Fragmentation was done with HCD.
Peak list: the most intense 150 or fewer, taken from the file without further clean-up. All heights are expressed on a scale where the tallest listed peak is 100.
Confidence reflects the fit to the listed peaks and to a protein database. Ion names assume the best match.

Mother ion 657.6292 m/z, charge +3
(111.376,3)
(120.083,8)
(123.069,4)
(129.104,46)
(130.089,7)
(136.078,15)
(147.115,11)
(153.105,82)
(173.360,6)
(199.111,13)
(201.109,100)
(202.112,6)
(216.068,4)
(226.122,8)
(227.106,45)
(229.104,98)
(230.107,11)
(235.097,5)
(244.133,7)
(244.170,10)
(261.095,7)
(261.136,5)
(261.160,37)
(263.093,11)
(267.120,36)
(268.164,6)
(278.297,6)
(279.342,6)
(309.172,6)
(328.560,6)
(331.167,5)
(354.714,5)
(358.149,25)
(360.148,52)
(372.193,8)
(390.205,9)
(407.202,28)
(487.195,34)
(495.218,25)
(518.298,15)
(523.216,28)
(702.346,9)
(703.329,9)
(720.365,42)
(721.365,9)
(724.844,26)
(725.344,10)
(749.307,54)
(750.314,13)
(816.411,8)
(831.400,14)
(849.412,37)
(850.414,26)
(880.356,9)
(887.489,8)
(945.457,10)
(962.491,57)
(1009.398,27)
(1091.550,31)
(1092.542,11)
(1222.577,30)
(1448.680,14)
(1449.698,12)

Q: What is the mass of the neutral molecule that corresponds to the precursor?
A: In daltons, 1969.866, from (m/z − 1.00728) × 3.

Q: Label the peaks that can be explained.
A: 147.115 y1 | 261.160 y2 | 390.205 y3 | 518.298 y4 | 720.365 y6 | 849.412 y7 | 962.491 y8 | 1091.550 y9 | 1222.577 y10 | 1448.680 y12 | 724.844 y12^2+ | 229.104 b2 | 360.148 b3 | 523.216 b4 | 749.307 b6 | 880.356 b7 | 1009.398 b8 | 129.104 y1-H2O | 130.089 y1-NH3 | 244.133 y2-NH3 | 372.193 y3-H2O | 702.346 y6-H2O | 703.329 y6-NH3 | 831.400 y7-H2O | 945.457 y8-NH3 | 201.109 a2 | 495.218 a4 | 199.111 PE-CO internal | 227.106 PE internal | 235.097 MM-CO internal | 261.095 EM internal | 263.093 MM internal | 331.167 SDK internal | 358.149 PEM internal | 487.195 PEME internal | 136.078 imm(Y) | 202.112 a2 isotope | 230.107 b2 isotope | 721.365 y6 isotope | 725.344 y12^2+ isotope | 750.314 b6 isotope | 850.414 y7 isotope

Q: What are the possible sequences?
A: PMMYPEMELESDKENK, 99%